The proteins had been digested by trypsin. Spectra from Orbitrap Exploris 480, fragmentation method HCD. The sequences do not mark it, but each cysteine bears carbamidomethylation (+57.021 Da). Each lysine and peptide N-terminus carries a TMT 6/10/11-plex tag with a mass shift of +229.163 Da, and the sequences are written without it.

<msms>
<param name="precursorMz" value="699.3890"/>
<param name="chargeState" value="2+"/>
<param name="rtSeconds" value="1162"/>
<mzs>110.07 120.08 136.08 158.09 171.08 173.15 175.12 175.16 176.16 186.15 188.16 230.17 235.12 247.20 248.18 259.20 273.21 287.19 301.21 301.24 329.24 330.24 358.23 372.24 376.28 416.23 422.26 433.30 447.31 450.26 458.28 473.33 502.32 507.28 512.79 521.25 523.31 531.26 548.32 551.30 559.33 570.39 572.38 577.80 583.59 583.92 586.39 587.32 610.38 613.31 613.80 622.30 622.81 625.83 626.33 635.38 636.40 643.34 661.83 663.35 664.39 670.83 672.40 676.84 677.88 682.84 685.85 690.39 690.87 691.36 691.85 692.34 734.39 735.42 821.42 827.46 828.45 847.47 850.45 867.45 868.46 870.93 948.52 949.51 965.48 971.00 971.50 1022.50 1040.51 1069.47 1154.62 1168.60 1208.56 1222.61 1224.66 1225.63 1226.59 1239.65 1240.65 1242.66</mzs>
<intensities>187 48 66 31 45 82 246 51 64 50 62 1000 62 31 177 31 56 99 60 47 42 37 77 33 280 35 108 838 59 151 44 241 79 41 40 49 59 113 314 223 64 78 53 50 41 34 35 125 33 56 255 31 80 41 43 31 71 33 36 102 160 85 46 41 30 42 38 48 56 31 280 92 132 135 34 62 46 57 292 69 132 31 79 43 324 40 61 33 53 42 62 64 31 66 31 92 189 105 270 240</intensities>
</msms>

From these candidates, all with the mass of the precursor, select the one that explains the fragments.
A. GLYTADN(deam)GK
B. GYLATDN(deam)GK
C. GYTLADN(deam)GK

C; GYTLADN(deam)GK.

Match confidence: high, 99%
Annotation: {"136.08": "imm(Y)", "230.17": "whole tag", "259.20": "a1", "287.19": "b1", "376.28": "y1", "422.26": "a2", "433.30": "y2", "450.26": "b2", "523.31": "a3", "548.32": "y3", "551.30": "b3", "636.40": "a4", "663.35": "y4", "664.39": "b4", "690.39": "prec-H2O++", "690.87": "prec-NH3++", "734.39": "y5", "735.42": "b5", "847.47": "y6", "850.45": "b6", "948.52": "y7", "965.48": "b7", "1022.50": "b8"}